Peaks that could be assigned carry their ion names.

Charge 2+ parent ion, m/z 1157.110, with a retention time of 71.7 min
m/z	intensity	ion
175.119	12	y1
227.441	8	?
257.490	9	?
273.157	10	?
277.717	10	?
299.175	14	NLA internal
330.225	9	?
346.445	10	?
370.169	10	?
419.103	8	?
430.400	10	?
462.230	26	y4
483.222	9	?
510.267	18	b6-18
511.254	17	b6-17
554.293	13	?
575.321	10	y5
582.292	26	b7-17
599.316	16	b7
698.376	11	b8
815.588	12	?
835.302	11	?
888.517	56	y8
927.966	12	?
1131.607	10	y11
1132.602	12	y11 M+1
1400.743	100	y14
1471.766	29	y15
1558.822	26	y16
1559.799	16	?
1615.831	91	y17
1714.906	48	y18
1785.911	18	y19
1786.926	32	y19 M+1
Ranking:
1) SGGVNLAVGSAPTAGADSLLIGTER	probable, 90%
Theoretical neutral mass: 2312.1972 Da
Observed mass: 2312.205 Da
Residues whose order the peaks leave open: S1-L6, P12-A14, G15-D17, S18-L20, G22-E24

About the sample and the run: The sample was digested using trypsin. Run on Q Exactive, fragmented with HCD.